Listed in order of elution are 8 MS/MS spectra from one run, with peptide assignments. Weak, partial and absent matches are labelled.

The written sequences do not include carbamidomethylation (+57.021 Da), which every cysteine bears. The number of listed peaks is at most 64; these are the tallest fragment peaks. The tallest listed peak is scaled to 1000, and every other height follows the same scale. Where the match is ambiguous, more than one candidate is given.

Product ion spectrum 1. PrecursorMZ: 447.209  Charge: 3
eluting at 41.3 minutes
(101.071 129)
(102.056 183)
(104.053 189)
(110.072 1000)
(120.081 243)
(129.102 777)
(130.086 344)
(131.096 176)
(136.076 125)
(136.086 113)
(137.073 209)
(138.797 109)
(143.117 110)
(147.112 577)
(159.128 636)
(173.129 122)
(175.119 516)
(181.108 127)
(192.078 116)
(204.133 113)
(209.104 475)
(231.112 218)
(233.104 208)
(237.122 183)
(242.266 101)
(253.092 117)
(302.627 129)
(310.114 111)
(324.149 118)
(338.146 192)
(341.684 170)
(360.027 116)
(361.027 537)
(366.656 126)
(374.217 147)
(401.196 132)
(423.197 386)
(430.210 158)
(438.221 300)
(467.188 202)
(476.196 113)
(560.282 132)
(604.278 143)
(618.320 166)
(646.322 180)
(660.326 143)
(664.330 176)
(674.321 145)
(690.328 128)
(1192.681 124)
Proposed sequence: AHDVDHGMSLEK as its M+1 isotope
Assignment confidence: almost certain, 99%
Other possibilities: n/a
Formula: C55H87N17O20S | Share of listed intensity explained: 45% | Bonds covered: 6 of 11
Peak assignments: 147.11 = y1 +K, 664.33 = y6, 401.20 = y7++ +H, 209.10 = b2 +AH, 423.20 = b4 +DV, 338.15 = b6++ +DH, 366.66 = b7++ +G, 129.10 = y1-H2O, 130.09 = y1-NH3, 646.32 = y6-H2O, 181.11 = a2, 310.11 = internal DHG, 467.19 = internal HDVD, 102.06 = Imm-E, 104.05 = Imm-M, 110.07 = Imm-H

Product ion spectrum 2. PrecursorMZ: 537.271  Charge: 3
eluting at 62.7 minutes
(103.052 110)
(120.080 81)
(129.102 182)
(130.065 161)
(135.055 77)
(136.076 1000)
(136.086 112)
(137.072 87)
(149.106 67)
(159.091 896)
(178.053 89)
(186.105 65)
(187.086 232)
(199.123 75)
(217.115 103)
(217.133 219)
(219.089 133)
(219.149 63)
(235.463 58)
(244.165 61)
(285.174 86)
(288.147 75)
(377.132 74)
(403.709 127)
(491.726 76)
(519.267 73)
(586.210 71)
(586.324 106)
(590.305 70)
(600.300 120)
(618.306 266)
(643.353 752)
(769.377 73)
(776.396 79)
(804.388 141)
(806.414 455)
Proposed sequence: KSSDSIWYGADRPK
Assignment confidence: highly likely, 90%
Other possibilities: n/a
Formula: C71H108N20O23 | Share of listed intensity explained: 65% | Bonds covered: 5 of 13
Peak assignments: 244.17 = y2 +PK, 586.32 = y5 +ADR, 643.35 = y6 +G, 806.41 = y7 +Y, 403.71 = y7++, 618.31 = b6, 804.39 = b7 +W, 129.10 = y1-H2O, 600.30 = b6-H2O, 776.40 = a7, 377.13 = internal SSDS, 136.08 = Imm-Y, 159.09 = Imm-W

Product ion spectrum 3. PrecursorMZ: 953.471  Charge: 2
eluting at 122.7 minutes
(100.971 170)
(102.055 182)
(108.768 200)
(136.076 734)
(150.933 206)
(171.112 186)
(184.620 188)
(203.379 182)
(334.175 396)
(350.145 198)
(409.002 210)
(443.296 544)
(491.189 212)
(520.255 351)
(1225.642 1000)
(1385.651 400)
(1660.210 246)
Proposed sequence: AVYWCPELQAEDPAKK as its M+1 isotope
Assignment confidence: highly likely, 90%
Other possibilities: n/a
Formula: C86H129N21O26S | Share of listed intensity explained: 61% | Bonds covered: 5 of 15
Peak assignments: 443.30 = y4, 1225.64 = y11, 171.11 = b2 +AV, 334.18 = b3 +Y, 520.26 = b4 +W, 102.06 = Imm-E, 136.08 = Imm-Y

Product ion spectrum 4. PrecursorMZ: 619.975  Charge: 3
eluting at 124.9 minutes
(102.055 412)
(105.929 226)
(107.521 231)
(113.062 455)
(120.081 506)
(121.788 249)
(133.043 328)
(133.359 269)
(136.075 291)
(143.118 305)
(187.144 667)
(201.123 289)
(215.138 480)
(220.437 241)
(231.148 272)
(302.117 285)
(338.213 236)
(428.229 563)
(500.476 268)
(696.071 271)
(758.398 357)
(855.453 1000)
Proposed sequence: TIAENLAECPPLSEGQK as its M+1 isotope
Assignment confidence: about even, 60%
Other possibilities: other - about even, 40%
Peak assignments: 758.40 = y7, 855.45 = y8 +P, 428.23 = y8++, 215.14 = b2 +TI, 187.14 = a2, 102.06 = Imm-E, 133.04 = Imm-C(cam)

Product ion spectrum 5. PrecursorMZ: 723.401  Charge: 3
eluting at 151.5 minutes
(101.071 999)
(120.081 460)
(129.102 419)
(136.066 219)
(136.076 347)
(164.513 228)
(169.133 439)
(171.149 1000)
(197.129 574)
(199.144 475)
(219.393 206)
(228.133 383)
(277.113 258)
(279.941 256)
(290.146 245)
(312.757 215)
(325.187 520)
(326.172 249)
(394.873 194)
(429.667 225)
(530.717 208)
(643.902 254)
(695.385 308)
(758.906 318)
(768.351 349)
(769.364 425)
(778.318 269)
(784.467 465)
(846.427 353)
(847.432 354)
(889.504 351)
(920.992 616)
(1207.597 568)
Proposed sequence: VVQPVQLEM[Oxidation]ETLGDIVRPK as its M+1 isotope
Assignment confidence: about even, 60%
Other possibilities: other - about even, 40%
Peak assignments: 784.47 = y7, 758.91 = y13++, 920.99 = y16++ +PVQ, 199.14 = b2 +VV, 129.10 = y1-H2O, 171.15 = a2, 325.19 = internal VQP, 101.07 = Imm-Q

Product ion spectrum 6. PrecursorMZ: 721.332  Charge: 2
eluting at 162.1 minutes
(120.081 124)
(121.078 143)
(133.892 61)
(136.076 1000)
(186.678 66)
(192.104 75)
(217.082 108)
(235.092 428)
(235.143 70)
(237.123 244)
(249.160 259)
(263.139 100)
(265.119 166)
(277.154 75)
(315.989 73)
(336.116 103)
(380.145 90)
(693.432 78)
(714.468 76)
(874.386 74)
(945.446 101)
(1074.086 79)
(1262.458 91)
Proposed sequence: LYYGDVYAVYTD
Assignment confidence: highly likely, 85%
Other possibilities: other - less likely, 15%
Formula: C69H92N12O22 | Share of listed intensity explained: 74% | Bonds covered: 4 of 11
Peak assignments: 235.09 = y2 +TD, 277.15 = b2 +LY, 874.39 = b7, 945.45 = b8 +A, 217.08 = y2-H2O, 380.15 = y3-H2O, 249.16 = a2, 235.14 = internal VY-CO, 237.12 = internal YT-CO, 263.14 = internal VY, 265.12 = internal YT, 136.08 = Imm-Y

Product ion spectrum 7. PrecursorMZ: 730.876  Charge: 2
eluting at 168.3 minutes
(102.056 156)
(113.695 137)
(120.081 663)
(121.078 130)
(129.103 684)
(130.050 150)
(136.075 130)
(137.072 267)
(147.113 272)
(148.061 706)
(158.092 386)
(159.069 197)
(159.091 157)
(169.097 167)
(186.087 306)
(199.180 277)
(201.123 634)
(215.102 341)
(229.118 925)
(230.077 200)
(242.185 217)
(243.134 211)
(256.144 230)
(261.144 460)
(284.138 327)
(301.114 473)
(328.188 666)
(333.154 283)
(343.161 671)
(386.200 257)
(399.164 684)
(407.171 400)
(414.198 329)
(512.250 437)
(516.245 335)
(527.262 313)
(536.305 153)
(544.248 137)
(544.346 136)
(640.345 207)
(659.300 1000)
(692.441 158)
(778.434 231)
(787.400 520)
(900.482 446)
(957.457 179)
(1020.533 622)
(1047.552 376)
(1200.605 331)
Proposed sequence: LDNAFLKPWDLE
Assignment confidence: almost certain, 99%
Other possibilities: n/a
Formula: C69H101N15O20 | Share of listed intensity explained: 67% | Bonds covered: 8 of 11
Peak assignments: 148.06 = y1 +E, 261.14 = y2 +L, 659.30 = y5 +PWD, 787.40 = y6 +K, 900.48 = y7 +L, 1047.55 = y8 +F, 229.12 = b2 +LD, 343.16 = b3 +N, 414.20 = b4 +A, 1200.61 = b10, 130.05 = y1-H2O, 243.13 = y2-H2O, 201.12 = a2, 386.20 = a4, 158.09 = internal NA-CO, 186.09 = internal NA, 230.08 = internal DN, 242.19 = internal LK, 256.14 = internal PW-CO, 284.14 = internal PW, 301.11 = internal DNA, 333.15 = internal NAF, 399.16 = internal PWD, 512.25 = internal PWDL, 527.26 = internal KPWD, 102.06 = Imm-E, 120.08 = Imm-F, 159.09 = Imm-W

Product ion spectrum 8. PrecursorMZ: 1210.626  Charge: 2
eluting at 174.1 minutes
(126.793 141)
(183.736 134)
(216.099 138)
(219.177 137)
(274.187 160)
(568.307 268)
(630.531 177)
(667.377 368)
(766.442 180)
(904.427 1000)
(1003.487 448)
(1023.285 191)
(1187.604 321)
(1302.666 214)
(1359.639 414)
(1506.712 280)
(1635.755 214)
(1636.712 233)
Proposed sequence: LGSQVTVVEFGDAIVPSMDAEVR as its M+1 isotope
Assignment confidence: highly likely, 90%
Other possibilities: n/a
Formula: C105H171N27O36S | Share of listed intensity explained: 76% | Bonds covered: 7 of 22
Peak assignments: 274.19 = y2 +VR, 904.43 = y8, 1003.49 = y9 +V, 1187.60 = y11 +AI, 1359.64 = y13 +GD, 1506.71 = y14 +F, 1635.76 = y15 +E, 568.31 = b6-H2O, 667.38 = b7-H2O, 766.44 = b8-H2O, 216.10 = internal SQ

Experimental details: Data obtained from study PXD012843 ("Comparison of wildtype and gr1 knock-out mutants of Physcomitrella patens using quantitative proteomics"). Source organism: Physcomitrium patens. Experimental condition: material: protonema; treatment: low light; mixed genotypes: wild type background (plastid roGFP2 sensor line) and gr1 knockout. The peptides come from proteins digested with trypsin. Setup: Q Exactive, HCD.